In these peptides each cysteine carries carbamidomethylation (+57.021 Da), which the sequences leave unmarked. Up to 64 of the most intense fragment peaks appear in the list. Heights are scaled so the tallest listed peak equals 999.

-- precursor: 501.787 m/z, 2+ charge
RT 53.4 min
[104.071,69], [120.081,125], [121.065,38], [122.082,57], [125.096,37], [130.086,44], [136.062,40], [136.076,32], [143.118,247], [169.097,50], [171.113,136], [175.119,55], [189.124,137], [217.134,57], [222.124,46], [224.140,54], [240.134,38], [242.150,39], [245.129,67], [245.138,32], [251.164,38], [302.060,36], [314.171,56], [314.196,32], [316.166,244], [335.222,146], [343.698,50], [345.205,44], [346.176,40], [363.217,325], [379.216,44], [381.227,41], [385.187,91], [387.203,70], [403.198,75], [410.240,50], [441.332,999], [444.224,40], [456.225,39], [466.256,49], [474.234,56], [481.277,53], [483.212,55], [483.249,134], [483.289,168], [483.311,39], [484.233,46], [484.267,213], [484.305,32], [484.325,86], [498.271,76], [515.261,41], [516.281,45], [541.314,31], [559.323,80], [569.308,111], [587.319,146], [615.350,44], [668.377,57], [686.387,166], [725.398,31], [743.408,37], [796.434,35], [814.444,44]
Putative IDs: {"APFASIVAGIG": 0.98}
Formula: C47H75N11O13; Calculated monoisotopic mass: 1001.5546 Da; Share of listed intensity explained: 30%; Bond coverage: 7 of 10; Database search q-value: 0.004; Stretches of unproven order: A1-P2, A8-G9, I10-G11
Fragment assignments: imm. F (120.081) | b2 (169.097) | y2-H2O (171.113) | y2 (189.124) | AGI internal (242.150) | b3 (316.166) | b4 (387.203) | PFAS internal (403.198) | b5-H2O (456.225) | b5 (474.234) | PFASI internal (516.281) | a6 (559.323) | b6-H2O (569.308) | b6 (587.319) | PFASIV internal (615.350) | b7-H2O (668.377) | b7 (686.387) | b9-H2O (796.434) | b9 (814.444)

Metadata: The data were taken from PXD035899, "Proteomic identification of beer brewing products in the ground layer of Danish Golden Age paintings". Experimental condition: material: painting ground layer (canvas). Proteins were proteolysed with trypsin. Recorded with HCD fragmentation (instrument: Q Exactive HF).